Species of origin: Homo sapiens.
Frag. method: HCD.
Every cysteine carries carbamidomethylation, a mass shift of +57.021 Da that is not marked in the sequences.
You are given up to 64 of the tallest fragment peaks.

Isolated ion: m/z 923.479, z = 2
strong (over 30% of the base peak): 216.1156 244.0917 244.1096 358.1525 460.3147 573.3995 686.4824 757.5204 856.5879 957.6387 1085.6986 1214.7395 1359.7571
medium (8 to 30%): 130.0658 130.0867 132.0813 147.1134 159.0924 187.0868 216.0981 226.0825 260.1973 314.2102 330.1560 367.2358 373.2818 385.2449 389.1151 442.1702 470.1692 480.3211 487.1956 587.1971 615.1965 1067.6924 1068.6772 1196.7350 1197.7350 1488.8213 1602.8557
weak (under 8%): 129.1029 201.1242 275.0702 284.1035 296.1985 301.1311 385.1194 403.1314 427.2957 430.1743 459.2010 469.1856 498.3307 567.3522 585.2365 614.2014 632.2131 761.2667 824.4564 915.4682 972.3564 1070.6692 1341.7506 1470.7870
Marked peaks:
| m/z | ion |
|---|---|
| 147.1134 | y_1 +K |
| 260.1973 | y_2 +L |
| 373.2818 | y_3 +L |
| 460.3147 | y_4 +S |
| 573.3995 | y_5 +L |
| 686.4824 | y_6 +L |
| 757.5204 | y_7 +A |
| 856.5879 | y_8 +V |
| 957.6387 | y_9 +T |
| 1085.6986 | y_10 +Q |
| 1214.7395 | y_11 +E |
| 632.2131 | b_4 |
| 129.1029 | y_1-H2O |
| 130.0867 | y_1-NH3 |
| 1067.6924 | y_10-H2O |
| 1068.6772 | y_10-NH3 |
| 1196.7350 | y_11-H2O |
| 614.2014 | b_4-H2O |
| 972.3564 | b_7-H2O |
| 201.1242 | int. TV |
| 216.0981 | int. NE-CO |
| 226.0825 | int. NE-H2O |
| 244.0917 | int. NE |
| 296.1985 | int. LLS-H2O |
| 314.2102 | int. LLS |
| 385.2449 | int. TVAL |
| 427.2957 | int. LLSL |
| 159.0924 | Imm-W |
| 1197.7350 | y_11-H2O iso1 |
Top candidate: (+42.01)-WNECEQTVALLSLLK
Probability correct: 0.98
Elemental formula: C82H132N20O26S
Calculated mass: 1844.9342 Da
Intensity explained: 61%
Backbone bonds with an ion: 11 of 14
Order not fixed by the main ion series: W1-C4